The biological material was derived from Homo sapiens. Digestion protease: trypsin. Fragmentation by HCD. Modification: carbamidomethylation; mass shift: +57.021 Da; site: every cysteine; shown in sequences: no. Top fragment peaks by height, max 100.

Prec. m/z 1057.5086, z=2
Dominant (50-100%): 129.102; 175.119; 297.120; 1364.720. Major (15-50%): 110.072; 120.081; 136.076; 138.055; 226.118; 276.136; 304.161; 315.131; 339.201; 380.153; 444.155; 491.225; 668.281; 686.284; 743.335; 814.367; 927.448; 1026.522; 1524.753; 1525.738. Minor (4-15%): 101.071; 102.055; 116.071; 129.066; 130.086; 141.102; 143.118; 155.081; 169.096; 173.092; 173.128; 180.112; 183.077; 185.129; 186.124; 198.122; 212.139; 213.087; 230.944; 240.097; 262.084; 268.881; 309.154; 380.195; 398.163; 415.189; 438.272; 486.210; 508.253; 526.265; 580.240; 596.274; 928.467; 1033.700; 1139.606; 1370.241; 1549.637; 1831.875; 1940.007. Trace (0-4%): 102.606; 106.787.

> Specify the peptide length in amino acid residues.
The peptide is 17 residues long.

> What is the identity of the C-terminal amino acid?
Arginine (R)

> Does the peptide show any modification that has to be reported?
Yes, as follows: oxidation on M4.

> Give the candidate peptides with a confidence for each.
{"EANM[+15.9949]KCPQIVIAFYEER": "high, 99%"}

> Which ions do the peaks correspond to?
175.119 y1, 304.161 y2, 596.274 y4, 743.335 y5, 814.367 y6, 927.448 y7, 1026.522 y8, 1139.606 y9, 1364.720 y11, 1524.753 y12, 315.131 b3, 415.189 y3-18, 183.077 b2-18, 297.120 b3-18, 444.155 b4-18, 526.265 b5-64, 102.055 a1, 173.092 a2, 185.129 int IA, 198.122 int PQ-28, 226.118 int PQ, 262.084 int NM[+15.9949], 276.136 int M[+15.9949]K, 339.201 int PQI, 438.272 int PQIV, 101.071 imm Q, 120.081 imm F, 136.076 imm Y

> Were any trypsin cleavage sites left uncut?
Missed sites: 1, after K5.

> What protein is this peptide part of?
Chromobox protein homolog 3 (CBX3, Q13185), residues 155 to 171.